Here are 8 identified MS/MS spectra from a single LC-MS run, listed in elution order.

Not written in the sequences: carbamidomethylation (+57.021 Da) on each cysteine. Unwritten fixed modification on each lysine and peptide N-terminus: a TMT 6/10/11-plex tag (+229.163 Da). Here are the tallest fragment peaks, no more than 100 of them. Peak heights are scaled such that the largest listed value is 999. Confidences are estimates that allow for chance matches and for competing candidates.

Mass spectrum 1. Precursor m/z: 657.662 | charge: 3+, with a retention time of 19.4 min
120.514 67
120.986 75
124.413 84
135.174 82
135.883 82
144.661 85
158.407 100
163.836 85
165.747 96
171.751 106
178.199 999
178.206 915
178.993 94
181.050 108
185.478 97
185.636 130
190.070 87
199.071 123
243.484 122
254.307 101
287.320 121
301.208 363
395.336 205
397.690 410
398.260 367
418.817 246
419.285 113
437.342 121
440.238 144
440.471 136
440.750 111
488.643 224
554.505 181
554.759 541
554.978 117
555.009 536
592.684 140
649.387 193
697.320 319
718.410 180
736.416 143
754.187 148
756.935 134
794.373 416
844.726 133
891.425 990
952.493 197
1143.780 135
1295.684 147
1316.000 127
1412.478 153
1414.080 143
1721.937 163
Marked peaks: 301.208 b1 | 397.690 y7++ | 398.260 b2 | 440.238 y4 | 649.387 b5 | 697.320 y6 | 718.410 b6-H2O | 736.416 b6 | 794.373 y7 | 891.425 y8 | 952.493 b8
First choice: APPPGSESQPPPCHGAR
Estimated probability: 0.99

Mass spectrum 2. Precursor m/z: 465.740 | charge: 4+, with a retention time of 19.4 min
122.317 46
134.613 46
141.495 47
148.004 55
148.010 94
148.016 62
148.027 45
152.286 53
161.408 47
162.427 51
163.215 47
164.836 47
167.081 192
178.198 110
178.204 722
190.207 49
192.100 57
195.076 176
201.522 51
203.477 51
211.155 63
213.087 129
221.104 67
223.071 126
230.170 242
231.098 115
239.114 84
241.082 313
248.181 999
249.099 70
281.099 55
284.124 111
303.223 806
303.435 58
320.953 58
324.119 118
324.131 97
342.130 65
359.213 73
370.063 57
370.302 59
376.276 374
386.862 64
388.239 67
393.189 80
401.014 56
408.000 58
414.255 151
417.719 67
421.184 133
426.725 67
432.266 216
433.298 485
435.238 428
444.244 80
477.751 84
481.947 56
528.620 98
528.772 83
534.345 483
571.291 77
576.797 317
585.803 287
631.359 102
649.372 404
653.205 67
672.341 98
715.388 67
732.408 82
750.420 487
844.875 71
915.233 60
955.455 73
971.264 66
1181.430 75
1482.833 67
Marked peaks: 230.170 intact tag | 284.124 int. PGE | 324.131 int. GEH | 359.213 b1 | 376.276 y1 | 421.184 int. PGEH | 433.298 y2 | 435.238 y6-H2O++ | 444.244 y6++ | 534.345 y3 | 571.291 b3-H2O | 576.797 y9-H2O++ | 585.803 y9++ | 631.359 y4-H2O | 649.372 y4 | 672.341 b4-H2O | 732.408 y5-H2O | 750.420 y5 | 955.455 b7-H2O
First choice: EETTPGEHTDTGK
Estimated probability: 0.99

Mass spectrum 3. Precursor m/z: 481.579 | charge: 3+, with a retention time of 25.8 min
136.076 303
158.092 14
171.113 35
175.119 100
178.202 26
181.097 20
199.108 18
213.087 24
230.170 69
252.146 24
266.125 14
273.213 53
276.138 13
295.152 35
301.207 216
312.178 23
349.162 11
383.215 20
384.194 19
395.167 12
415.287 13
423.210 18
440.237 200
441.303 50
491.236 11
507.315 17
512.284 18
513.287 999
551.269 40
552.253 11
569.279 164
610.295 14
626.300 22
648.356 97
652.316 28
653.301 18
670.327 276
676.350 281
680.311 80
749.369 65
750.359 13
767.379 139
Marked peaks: 136.076 Y immonium | 158.092 y1-NH3 | 171.113 int. PT-CO | 175.119 y1 | 181.097 int. PT-H2O | 199.108 int. PT | 213.087 int. PD | 230.170 intact tag | 266.125 int. GAH | 273.213 a1 | 276.138 y5-H2O++ | 295.152 y2-NH3 | 301.207 b1 | 312.178 y2 | 349.162 y9+++ | 383.215 y3 | 384.194 y7++ | 395.167 int. EGAH | 423.210 y4-NH3 | 440.237 y4 | 513.287 b3 | 551.269 y5-H2O | 552.253 y5-NH3 | 569.279 y5 | 648.356 a4 | 652.316 y6-H2O | 653.301 y6-NH3 | 670.327 y6 | 676.350 b4 | 749.369 y7-H2O | 750.359 y7-NH3 | 767.379 y7
First choice: APDYPTEGAHR
Estimated probability: 0.99

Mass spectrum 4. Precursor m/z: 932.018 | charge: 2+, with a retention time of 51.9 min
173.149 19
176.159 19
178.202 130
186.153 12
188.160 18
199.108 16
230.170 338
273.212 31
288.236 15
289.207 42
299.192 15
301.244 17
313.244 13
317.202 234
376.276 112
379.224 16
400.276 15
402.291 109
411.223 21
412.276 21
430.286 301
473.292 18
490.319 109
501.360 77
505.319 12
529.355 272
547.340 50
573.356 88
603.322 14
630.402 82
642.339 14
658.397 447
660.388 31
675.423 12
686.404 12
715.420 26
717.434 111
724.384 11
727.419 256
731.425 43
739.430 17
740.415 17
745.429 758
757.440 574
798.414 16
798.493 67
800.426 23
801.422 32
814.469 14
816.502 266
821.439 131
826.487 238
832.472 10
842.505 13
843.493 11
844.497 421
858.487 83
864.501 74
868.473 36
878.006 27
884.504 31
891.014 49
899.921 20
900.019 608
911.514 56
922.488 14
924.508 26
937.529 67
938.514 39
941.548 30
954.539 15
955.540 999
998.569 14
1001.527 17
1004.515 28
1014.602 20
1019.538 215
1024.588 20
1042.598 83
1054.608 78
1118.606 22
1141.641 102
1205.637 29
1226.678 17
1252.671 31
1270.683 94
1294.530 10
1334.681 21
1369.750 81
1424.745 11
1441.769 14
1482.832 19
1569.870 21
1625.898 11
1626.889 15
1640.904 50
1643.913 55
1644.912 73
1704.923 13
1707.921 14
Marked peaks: 199.108 int. PT | 230.170 intact tag | 289.207 a1 | 317.202 b1 | 376.276 y1 | 402.291 a2 | 412.276 b2-H2O | 430.286 b2 | 473.292 y2-NH3 | 490.319 y2 | 501.360 a3 | 529.355 b3 | 573.356 y3-CH4SO | 603.322 y9++ | 630.402 a4 | 658.397 b4 | 660.388 y4-CH4SO | 717.434 a5 | 724.384 y4 | 727.419 b5-H2O | 745.429 b5 | 757.440 y5-CH4SO | 816.502 a6 | 821.439 y5 | 826.487 b6-H2O | 844.497 b6 | 858.487 y6-CH4SO | 900.019 precursor-CH4SO++ | 922.488 y6 | 941.548 b7 | 955.540 y7-CH4SO | 1001.527 y7-H2O | 1014.602 a8 | 1019.538 y7 | 1024.588 b8-H2O | 1042.598 b8 | 1054.608 y8-CH4SO | 1118.606 y8 | 1141.641 y9-CH4SO | 1205.637 y9 | 1226.678 b10 | 1270.683 y10-CH4SO | 1334.681 y10 | 1369.750 y11-CH4SO | 1482.832 y12-CH4SO
First choice: SLVESVPTPSM[Oxidation]NK
Estimated probability: 0.99

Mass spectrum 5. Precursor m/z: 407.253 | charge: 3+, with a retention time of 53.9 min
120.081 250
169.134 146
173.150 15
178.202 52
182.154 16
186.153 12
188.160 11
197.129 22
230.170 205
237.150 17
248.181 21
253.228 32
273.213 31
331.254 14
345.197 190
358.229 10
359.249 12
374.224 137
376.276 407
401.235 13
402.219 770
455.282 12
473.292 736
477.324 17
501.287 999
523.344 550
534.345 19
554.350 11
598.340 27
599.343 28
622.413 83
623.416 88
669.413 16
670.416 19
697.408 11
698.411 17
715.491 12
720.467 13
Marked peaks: 120.081 F immonium | 169.134 int. VP-CO | 197.129 int. VP | 230.170 intact tag | 345.197 b1 | 359.249 y1-NH3 | 374.224 a2 | 376.276 y1 | 402.219 b2 | 473.292 a3 | 501.287 b3 | 523.344 y2 | 598.340 b4 | 622.413 y3 | 669.413 a5 | 697.408 b5
First choice: DGVPVFK
Estimated probability: 0.99

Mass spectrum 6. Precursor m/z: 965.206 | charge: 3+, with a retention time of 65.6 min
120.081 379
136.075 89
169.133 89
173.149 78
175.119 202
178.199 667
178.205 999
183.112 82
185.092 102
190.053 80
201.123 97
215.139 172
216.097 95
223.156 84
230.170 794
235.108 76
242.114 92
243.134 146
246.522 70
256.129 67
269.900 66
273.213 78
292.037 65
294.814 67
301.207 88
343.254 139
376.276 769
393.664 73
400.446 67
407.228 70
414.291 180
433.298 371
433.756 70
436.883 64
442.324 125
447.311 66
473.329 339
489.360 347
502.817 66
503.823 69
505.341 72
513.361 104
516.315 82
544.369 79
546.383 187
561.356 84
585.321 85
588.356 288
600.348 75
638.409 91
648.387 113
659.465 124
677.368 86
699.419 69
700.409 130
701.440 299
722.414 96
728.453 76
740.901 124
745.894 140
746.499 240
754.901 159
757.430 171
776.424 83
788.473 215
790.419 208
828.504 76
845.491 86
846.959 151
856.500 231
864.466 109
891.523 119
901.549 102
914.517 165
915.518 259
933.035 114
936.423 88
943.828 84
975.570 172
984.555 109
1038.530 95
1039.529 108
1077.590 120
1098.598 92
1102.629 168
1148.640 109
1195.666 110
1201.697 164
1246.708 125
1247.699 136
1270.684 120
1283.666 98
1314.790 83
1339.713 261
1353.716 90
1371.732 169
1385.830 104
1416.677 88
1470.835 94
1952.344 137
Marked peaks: 230.170 intact tag | 343.254 b1 | 376.276 y1 | 442.324 b2 | 489.360 y2 | 700.409 b4 | 701.440 y4 | 745.894 b12-H2O++ | 754.901 b12++ | 757.430 b5 | 788.473 y5 | 790.419 b13++ | 828.504 a6 | 846.959 b14++ | 856.500 b6 | 901.549 y6 | 984.555 b7 | 1098.598 b8 | 1102.629 y8 | 1201.697 y9 | 1270.684 b10 | 1314.790 y10 | 1353.716 b11-H2O | 1371.732 b11 | 1385.830 y11
First choice: LVEEGVQNATTHAIVNSISPDLK
Estimated probability: 0.99

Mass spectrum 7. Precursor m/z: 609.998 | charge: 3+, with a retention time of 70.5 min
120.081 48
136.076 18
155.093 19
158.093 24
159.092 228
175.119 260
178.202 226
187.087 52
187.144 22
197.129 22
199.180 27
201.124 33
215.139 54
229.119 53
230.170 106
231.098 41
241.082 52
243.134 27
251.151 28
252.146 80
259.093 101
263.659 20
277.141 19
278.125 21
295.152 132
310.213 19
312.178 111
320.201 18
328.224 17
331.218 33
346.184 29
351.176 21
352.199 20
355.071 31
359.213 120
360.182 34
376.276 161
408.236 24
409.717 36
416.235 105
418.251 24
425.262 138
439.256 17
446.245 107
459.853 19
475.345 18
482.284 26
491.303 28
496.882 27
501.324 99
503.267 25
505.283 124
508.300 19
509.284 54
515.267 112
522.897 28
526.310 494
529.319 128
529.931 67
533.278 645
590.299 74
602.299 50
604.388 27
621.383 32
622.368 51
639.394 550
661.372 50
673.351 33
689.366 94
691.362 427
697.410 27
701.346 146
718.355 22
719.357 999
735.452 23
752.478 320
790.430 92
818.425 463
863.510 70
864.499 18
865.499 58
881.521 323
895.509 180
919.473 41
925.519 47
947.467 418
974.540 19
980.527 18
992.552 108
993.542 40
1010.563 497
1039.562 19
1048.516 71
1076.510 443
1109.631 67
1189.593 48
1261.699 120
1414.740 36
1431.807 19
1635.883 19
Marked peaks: 158.093 y1-NH3 | 159.092 W immonium | 175.119 y1 | 187.144 int. LT-CO | 197.129 int. LT-H2O | 201.124 int. VE-CO | 215.139 int. LT | 229.119 int. VE | 230.170 intact tag | 231.098 int. EE-CO | 241.082 int. EE-H2O | 243.134 int. EL | 251.151 int. LH | 259.093 int. EE | 263.659 y4++ | 295.152 y2-NH3 | 310.213 int. LLT-H2O | 312.178 y2 | 320.201 y5++ | 328.224 int. LLT | 331.218 a1 | 352.199 int. TLH | 359.213 b1 | 408.236 y3-NH3 | 418.251 a2 | 425.262 y3 | 446.245 b2 | 505.283 a3 | 508.300 y4-H2O | 509.284 y4-NH3 | 515.267 b3-H2O | 526.310 y4 | 533.278 b3 | 621.383 y5-H2O | 622.368 y5-NH3 | 639.394 y5 | 691.362 a4 | 701.346 b4-H2O | 719.357 b4 | 735.452 y6-NH3 | 752.478 y6 | 790.430 a5 | 818.425 b5 | 863.510 y7-H2O | 864.499 y7-NH3 | 881.521 y7 | 919.473 a6 | 947.467 b6 | 992.552 y8-H2O | 993.542 y8-NH3 | 1010.563 y8 | 1048.516 a7 | 1076.510 b7 | 1109.631 y9 | 1189.593 b8
First choice: ESSWVEELLTLHR
Estimated probability: 0.99

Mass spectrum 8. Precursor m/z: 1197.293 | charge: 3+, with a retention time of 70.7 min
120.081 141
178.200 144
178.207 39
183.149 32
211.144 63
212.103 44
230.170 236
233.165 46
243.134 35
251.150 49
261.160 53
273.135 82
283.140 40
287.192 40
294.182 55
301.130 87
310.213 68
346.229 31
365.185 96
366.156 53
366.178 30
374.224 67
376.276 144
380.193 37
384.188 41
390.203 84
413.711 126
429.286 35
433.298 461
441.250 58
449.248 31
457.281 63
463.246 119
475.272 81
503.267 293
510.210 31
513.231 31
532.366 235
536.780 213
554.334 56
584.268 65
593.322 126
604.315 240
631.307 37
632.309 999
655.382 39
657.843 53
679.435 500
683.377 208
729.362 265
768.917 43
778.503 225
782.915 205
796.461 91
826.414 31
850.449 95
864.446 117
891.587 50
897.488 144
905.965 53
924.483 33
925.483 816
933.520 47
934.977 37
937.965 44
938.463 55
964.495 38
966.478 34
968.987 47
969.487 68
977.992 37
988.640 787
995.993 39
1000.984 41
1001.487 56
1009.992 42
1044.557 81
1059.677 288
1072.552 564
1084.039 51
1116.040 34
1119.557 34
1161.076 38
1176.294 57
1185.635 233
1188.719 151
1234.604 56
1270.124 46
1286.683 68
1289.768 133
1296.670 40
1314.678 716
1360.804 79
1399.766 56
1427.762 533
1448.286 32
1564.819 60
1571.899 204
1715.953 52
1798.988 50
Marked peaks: 120.081 F immonium | 183.149 int. PL-CO | 211.144 int. PL | 212.103 int. PN | 230.170 intact tag | 233.165 int. FL-CO | 243.134 int. LE | 251.150 int. IH | 261.160 int. FL | 273.135 int. HY-CO | 283.140 int. PNA | 287.192 b1 | 294.182 int. PPV | 301.130 int. HY | 310.213 int. PLV | 346.229 a2 | 374.224 b2 | 376.276 y1 | 380.193 int. EIH | 384.188 int. PNAT | 390.203 int. FLE | 433.298 y2 | 441.250 int. PPVF | 457.281 int. PVFL | 475.272 a3 | 503.267 b3 | 513.231 int. PNATE | 532.366 y3 | 554.334 int. PPVFL | 584.268 int. PNATEA | 604.315 a4 | 632.309 b4 | 679.435 y4 | 683.377 int. PPVFLE | 729.362 b5 | 778.503 y5 | 782.915 b12++ | 826.414 b6 | 864.446 b13++ | 891.587 y6 | 897.488 a7 | 925.483 b7 | 937.965 b14++ | 938.463 b14++ iso1 | 966.478 b15++ | 988.640 y7 | 1000.984 b16-H2O++ | 1001.487 b16-H2O++ iso1 | 1009.992 b16++ | 1044.557 a8 | 1059.677 y8 | 1072.552 b8 | 1185.635 b9 | 1188.719 y9 | 1286.683 a10 | 1289.768 y10 | 1296.670 b10-H2O | 1314.678 b10 | 1360.804 y11 | 1399.766 a11 | 1427.762 b11 | 1564.819 b12 | 1571.899 y13 | 1715.953 y15 | 1798.988 y16-CH4SO
First choice: GSEEPPVFLEIHYM[Oxidation]GSPNATEAPLVFVGK
Estimated probability: 0.99

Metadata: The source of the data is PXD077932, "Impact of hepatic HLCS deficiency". Source organism: Mus musculus. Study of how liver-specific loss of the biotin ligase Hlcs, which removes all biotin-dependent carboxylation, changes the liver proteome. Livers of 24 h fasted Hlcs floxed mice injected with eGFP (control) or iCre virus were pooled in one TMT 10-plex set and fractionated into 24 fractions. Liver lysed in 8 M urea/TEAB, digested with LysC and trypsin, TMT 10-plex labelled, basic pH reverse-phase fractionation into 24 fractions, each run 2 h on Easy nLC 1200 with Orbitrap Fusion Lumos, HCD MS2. Sample conditions: run type: fraction series; material: liver; genotype: Hlcs floxed; time: 24 h fasted; tmt mix: eGFP-injected control and iCre-injected Hlcs liver knockout; fraction: 6. enzyme=trypsin. Acquisition: HCD on Orbitrap Fusion Lumos.